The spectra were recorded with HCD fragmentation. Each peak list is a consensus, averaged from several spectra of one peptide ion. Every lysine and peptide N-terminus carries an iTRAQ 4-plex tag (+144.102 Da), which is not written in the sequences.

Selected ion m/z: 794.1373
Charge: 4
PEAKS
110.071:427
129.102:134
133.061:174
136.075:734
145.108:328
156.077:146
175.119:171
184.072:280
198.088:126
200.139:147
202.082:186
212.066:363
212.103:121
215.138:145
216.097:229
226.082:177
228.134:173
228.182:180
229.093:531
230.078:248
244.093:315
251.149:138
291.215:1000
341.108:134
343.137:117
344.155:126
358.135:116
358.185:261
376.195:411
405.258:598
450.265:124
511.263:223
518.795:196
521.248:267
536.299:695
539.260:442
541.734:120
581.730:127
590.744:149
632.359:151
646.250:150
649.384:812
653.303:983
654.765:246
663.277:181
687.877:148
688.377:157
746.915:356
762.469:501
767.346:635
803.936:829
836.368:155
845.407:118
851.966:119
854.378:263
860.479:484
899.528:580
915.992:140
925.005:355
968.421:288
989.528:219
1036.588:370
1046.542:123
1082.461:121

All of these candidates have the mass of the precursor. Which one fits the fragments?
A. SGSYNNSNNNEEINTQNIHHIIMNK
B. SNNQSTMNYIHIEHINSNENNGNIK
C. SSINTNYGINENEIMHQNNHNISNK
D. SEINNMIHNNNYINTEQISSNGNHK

Answer: A
Matching the b and y ions to the spectrum gives 23 for A, 2 for B, 2 for C and 1 for D.

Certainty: almost certain
Fragment annotation: 110.071 is imm(H) | 136.075 is imm(Y) | 145.108 is whole tag | 184.072 is int NS-H2O | 198.088 is int NT-H2O | 200.139 is int IN-CO | 202.082 is int NS | 216.097 is int NT | 226.082 is int NE-H2O | 228.134 is int IN | 229.093 is int NN | 244.093 is int NE | 251.149 is int IH | 291.215 is y1 | 343.137 is int NNN | 344.155 is int NTQ | 358.135 is int NNE | 358.185 is b3-H2O | 376.195 is b3 | 405.258 is y2 | 450.265 is y6(2+) | 511.263 is a4 | 518.795 is y7(2+) | 521.248 is b4-H2O | 536.299 is y3 | 539.260 is b4 | 632.359 is y9(2+) | 649.384 is y4 | 653.303 is b5 | 687.877 is y10-NH3(2+) | 688.377 is y10-NH3(2+) M+1 | 746.915 is y11(2+) | 762.469 is y5 | 767.346 is b6 | 803.936 is y12(2+) | 836.368 is b7-H2O | 851.966 is y13-NH3(2+) | 854.378 is b7 | 860.479 is y13(2+) | 899.528 is y6 | 915.992 is y14-H2O(2+) | 925.005 is y14(2+) | 968.421 is b8 | 989.528 is y15(2+) | 1036.588 is y7 | 1046.542 is y16(2+) | 1082.461 is b9